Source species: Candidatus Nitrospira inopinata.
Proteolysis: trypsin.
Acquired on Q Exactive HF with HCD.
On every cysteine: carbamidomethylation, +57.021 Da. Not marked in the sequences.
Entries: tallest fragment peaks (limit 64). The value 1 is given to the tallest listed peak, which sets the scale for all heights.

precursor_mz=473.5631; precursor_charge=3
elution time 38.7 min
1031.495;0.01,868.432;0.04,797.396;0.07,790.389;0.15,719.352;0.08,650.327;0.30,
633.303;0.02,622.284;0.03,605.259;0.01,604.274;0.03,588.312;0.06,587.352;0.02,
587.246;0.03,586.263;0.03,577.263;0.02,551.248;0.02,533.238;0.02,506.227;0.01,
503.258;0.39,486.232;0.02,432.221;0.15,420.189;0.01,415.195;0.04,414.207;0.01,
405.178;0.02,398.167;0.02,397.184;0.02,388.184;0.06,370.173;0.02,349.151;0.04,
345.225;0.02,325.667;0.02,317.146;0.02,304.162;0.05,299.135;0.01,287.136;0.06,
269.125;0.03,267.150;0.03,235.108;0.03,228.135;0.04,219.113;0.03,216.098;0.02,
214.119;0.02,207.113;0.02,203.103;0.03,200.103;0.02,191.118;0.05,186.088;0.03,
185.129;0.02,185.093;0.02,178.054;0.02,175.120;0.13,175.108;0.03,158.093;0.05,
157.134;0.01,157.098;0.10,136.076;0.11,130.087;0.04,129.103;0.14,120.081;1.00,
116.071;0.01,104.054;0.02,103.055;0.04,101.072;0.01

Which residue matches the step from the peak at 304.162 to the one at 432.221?
Observed difference: 128.059. Matching residue: glutamine (Q). Residue mass: 128.059.

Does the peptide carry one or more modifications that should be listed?
Nope.

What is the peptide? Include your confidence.
TTNAYAFFAQER, 0.99

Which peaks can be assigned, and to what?
imm. Q (101.072); imm. F (120.081); imm. Y (136.076); y1-NH3 (158.093); a2 (175.108); y1 (175.120); b2-H2O (185.093); NA internal (186.088); AF-CO internal (191.118); AQ internal (200.103); b2 (203.103); AY-CO internal (207.113); TN internal (216.098); AF internal (219.113); AY internal (235.108); y2-NH3 (287.136); b3-H2O (299.135); y2 (304.162); b3 (317.146); y5²⁺ (325.667); NAY internal (349.151); b4-H2O (370.173); b4 (388.184); y3-H2O (414.207); y3-NH3 (415.195); NAYA internal (420.189); y3 (432.221); y4-NH3 (486.232); y4 (503.258); b5-H2O (533.238); b5 (551.248); b6-H2O (604.274); b6-NH3 (605.259); b6 (622.284); y5-NH3 (633.303); y5 (650.327); y6 (797.396); y7 (868.432); y8 (1031.495)

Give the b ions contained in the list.
b2, b3, b4, b5 and b6.

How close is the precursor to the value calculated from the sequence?
+3.4 ppm, based on a calculated m/z of 473.5615.

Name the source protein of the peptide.
Putative Iron(III) dicitrate transport protein FecA (NITINOP_1884, A0A0S4KUJ1), residues 461 to 472.